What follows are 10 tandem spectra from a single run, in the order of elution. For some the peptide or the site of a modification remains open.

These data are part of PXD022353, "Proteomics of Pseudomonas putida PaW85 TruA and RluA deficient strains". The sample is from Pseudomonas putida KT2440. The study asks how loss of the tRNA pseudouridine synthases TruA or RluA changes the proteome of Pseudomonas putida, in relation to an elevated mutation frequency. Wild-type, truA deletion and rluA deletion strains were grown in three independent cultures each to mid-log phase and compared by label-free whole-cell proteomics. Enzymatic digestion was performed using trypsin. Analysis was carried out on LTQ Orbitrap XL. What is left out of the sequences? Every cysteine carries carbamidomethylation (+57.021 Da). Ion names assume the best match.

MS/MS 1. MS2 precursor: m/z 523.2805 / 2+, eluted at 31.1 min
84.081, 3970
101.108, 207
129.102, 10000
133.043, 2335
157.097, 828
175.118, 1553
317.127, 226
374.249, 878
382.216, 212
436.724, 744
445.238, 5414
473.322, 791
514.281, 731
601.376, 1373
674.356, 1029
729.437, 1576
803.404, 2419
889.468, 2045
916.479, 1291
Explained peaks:
| m/z | ion |
|---|---|
| 175.118 | y1 |
| 374.249 | y3 |
| 473.322 | y4 |
| 601.376 | y5 |
| 729.437 | y6 |
| 889.468 | y7 |
| 445.238 | y7 2+ |
| 157.097 | b2 |
| 317.127 | b3 |
| 436.724 | y7-NH3 2+ |
| 129.102 | a2 |
| 514.281 | p-H2O 2+ |
| 84.081 | immonium K-NH3 |
| 101.108 | immonium K |
| 133.043 | immonium C(cam) |
Top hit: GVCQQVAKR (99%)
Order taken from the database: G1-V2, A7-K8

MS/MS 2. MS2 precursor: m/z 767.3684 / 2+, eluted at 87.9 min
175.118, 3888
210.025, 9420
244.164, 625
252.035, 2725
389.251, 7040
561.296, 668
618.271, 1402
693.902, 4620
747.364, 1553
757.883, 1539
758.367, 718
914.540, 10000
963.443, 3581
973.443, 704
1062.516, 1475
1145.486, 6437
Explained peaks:
| m/z | ion |
|---|---|
| 175.118 | y1 |
| 389.251 | y3 |
| 561.296 | y5 |
| 747.364 | y7 |
| 973.443 | b9 |
| 1145.486 | b11 |
| 758.367 | p-H2O 2+ |
Top hit: AMRDIAEGEGDLTR (90%)
Order taken from the database: A1-E7, G8-E9, G10-D11, L12-T13

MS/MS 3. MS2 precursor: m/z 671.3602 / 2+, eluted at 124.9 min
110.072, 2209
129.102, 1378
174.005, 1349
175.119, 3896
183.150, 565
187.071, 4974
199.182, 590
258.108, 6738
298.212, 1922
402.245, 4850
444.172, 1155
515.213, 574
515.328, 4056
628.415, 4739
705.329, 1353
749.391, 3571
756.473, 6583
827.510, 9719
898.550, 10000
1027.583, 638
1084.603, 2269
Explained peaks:
| m/z | ion |
|---|---|
| 175.119 | y1 |
| 402.245 | y3 |
| 515.328 | y4 |
| 628.415 | y5 |
| 756.473 | y6 |
| 827.510 | y7 |
| 898.550 | y8 |
| 1027.583 | y9 |
| 1084.603 | y10 |
| 187.071 | b2 |
| 258.108 | b3 |
| 444.172 | b5 |
| 515.213 | b6 |
Top hit: ADAGEAAQLIQVR (99%)
Order taken from the database: A1-D2, Q11-V12

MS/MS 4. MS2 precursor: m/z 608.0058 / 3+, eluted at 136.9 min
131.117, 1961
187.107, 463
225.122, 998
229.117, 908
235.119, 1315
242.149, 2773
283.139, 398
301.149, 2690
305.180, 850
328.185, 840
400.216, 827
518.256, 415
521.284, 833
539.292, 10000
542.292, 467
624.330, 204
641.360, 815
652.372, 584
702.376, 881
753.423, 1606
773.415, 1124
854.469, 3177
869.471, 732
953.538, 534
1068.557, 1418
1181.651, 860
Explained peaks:
| m/z | ion |
|---|---|
| 305.180 | y3 |
| 539.292 | y5 |
| 652.372 | y6 |
| 753.423 | y7 |
| 854.469 | y8 |
| 953.538 | y9 |
| 1068.557 | y10 |
| 1181.651 | y11 |
| 242.149 | b2 |
| 542.292 | b5 |
| 641.360 | b6 |
| 869.471 | b8 |
| 187.107 | y2-NH3 |
| 521.284 | y5-H2O |
| 225.122 | b2-NH3 |
| 624.330 | b6-NH3 |
| 229.117 | internal ID |
| 235.119 | internal PH |
| 283.139 | internal NSV-H2O |
| 301.149 | internal NSV |
| 328.185 | internal VID |
| 400.216 | internal NSVV |
Top hit: LQNSVVIDVTTIPHTGK (99%)
Order taken from the database: L1-Q2, N3-V5, P13-H14, T15-K17

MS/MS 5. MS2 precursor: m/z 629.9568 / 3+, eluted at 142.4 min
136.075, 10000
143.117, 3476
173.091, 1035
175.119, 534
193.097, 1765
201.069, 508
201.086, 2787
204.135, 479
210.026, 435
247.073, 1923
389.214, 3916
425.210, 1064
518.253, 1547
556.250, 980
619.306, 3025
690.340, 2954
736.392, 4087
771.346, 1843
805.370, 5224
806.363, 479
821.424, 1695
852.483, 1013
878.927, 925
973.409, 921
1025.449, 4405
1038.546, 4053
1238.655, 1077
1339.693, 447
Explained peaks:
| m/z | ion |
|---|---|
| 204.135 | y2 |
| 389.214 | y4 |
| 518.253 | y5 |
| 619.306 | y6 |
| 690.340 | y7 |
| 805.370 | y8 |
| 1025.449 | y10 |
| 173.091 | internal AT |
| 136.075 | immonium Y |
Top hit: VDSATEFLGYDATEGQGK (90%)
Order taken from the database: V1-L8, G9-Y10, G15-Q16, G17-K18

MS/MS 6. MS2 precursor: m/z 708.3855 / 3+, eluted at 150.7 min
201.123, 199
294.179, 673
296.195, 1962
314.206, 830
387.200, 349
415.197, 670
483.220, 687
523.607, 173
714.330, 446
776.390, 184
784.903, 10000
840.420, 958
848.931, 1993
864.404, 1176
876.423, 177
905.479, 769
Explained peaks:
| m/z | ion |
|---|---|
| 784.903 | y14 2+ |
| 848.931 | y15 2+ |
| 905.479 | y16 2+ |
| 201.123 | b2 |
| 314.206 | b3 |
| 776.390 | y14-NH3 2+ |
| 840.420 | y15-NH3 2+ |
| 296.195 | b3-H2O |
Top hit: LSLLQPPNATVRSEEEAIR (60%)

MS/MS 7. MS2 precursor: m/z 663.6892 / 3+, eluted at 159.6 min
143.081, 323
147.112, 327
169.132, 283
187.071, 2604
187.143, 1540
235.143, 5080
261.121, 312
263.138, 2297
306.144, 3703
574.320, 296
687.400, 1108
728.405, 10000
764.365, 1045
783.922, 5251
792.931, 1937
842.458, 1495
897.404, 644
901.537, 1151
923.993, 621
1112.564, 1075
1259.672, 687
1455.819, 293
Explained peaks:
| m/z | ion |
|---|---|
| 147.112 | y1 |
| 574.320 | y5 |
| 687.400 | y6 |
| 901.537 | y8 |
| 1259.672 | y11 |
| 1455.819 | y13 |
| 728.405 | y13 2+ |
| 792.931 | y14 2+ |
| 842.458 | y15 2+ |
| 923.993 | y16 2+ |
| 143.081 | b2 |
| 306.144 | b3 |
| 783.922 | y14-H2O 2+ |
| 235.143 | internal YV-CO |
| 263.138 | internal YV |
Top hit: AAYVEPVDDKTLLENAIK (99%)
Order taken from the database: P6-V7, D8-K10, T11-L12, E14-I17

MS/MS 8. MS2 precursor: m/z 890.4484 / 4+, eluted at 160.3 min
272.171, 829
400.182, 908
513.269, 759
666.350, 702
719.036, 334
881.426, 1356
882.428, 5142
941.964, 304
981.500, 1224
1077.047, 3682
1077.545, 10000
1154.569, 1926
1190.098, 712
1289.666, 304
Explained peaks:
| m/z | ion |
|---|---|
| 666.350 | y5 |
| 882.428 | y7 |
| 981.500 | y8 |
| 719.036 | y20 3+ |
| 400.182 | b4 |
| 941.964 | b17 2+ |
| 1154.569 | b22 2+ |
| 1190.098 | b23 2+ |
| 1289.666 | b25 2+ |
Top hit: NVADDTVKGEFEVPRPQPLTGGAAQVTDYSLQR (90%)
Order taken from the database: N1-D4, D5-V13, P14-Q17, P18-G22, A24-Q25, T27-D28, Y29-R33

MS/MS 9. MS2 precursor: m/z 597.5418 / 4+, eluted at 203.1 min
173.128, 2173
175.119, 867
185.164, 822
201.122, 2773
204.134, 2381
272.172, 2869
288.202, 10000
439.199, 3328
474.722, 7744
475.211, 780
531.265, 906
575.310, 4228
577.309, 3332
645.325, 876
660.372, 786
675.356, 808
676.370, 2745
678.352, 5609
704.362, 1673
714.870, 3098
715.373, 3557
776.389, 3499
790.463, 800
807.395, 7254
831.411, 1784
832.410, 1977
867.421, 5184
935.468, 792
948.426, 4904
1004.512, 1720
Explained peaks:
| m/z | ion |
|---|---|
| 175.119 | y1 |
| 288.202 | y2 |
| 678.352 | y6 |
| 807.395 | y7 |
| 935.468 | y8 |
| 439.199 | b8 2+ |
| 948.426 | b9 |
| 474.722 | b9 2+ |
| 531.265 | b10 2+ |
| 173.128 | internal LS-CO |
| 201.122 | internal LS |
Top hit: MHHALSEAALYDIQEGFADLR (90%)
Order taken from the database: M1-A8, Y11-I13, G16-D19

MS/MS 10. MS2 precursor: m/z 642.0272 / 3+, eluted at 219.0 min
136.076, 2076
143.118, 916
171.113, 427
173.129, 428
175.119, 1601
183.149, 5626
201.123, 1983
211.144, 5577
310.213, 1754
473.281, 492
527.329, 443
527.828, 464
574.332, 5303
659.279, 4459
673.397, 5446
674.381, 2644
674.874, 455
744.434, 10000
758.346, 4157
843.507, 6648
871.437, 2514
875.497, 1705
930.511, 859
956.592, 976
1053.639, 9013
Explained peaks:
| m/z | ion |
|---|---|
| 175.119 | y1 |
| 473.281 | y4 |
| 574.332 | y5 |
| 673.397 | y6 |
| 744.434 | y7 |
| 843.507 | y8 |
| 956.592 | y9 |
| 1053.639 | y10 |
| 527.329 | y10 2+ |
| 171.113 | b2 |
| 659.279 | b7 |
| 758.346 | b8 |
| 871.437 | b9 |
| 143.118 | a2 |
| 173.129 | internal VT-CO |
| 183.149 | internal IP-CO |
| 201.123 | internal VT |
| 211.144 | internal IP |
| 310.213 | internal VIP |
| 527.828 | y10 2+ isotope |
Top hit: VACGAAEVIPLVAVTNLAR (99%)
Order taken from the database: V1-A2, C3-E7, N16-A18